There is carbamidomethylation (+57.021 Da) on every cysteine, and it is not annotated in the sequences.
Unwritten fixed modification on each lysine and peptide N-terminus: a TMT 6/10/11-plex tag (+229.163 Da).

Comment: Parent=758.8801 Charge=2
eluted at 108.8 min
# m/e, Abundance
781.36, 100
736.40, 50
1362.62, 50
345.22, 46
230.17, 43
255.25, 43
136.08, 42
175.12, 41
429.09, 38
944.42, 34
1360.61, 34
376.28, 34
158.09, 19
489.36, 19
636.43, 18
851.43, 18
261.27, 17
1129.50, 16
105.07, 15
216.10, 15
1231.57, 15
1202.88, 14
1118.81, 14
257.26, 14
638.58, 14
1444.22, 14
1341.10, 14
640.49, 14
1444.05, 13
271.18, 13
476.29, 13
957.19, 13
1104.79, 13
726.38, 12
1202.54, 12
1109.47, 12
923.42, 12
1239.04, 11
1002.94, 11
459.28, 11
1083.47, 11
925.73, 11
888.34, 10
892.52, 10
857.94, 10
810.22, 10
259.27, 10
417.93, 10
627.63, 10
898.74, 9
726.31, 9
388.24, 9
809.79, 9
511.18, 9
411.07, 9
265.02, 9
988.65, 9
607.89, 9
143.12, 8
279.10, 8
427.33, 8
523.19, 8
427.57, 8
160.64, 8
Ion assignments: 175.12 -> y1 +R; 345.22 -> y3 +GL; 736.40 -> y6 +YVE; 851.43 -> y7 +D; 1129.50 -> y9 +YD; 388.24 -> b2 +GT; 781.36 -> b5 +YDD; 944.42 -> b6 +Y; 158.09 -> y1-NH3; 271.18 -> y2-NH3; 136.08 -> imm. Y; 230.17 -> intact tag
Proposed peptide: GTYDDYVEGLR
Confidence: 0.99
Modified residues: only the fixed ones | Chemical formula: C64[13C]4H102N15[15N]O23 | Error: +3.2 ppm | Explained intensity: 37% | Order not fixed by the main ion series: G1-T2, Y3-D4, V7-E8, G9-L10

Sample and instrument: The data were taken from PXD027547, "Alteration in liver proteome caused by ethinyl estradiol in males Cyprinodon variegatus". Sample organism: Cyprinodon variegatus. Conditions of this sample: run type: fraction series; material: liver; sex: male; TMT mix: 5 ethinyl estradiol 100 ng/L pools and 5 solvent control (DMSO) pools; time: 7 days exposure. The protein sample was treated with trypsin for digestion. These spectra were measured on LTQ Orbitrap Elite.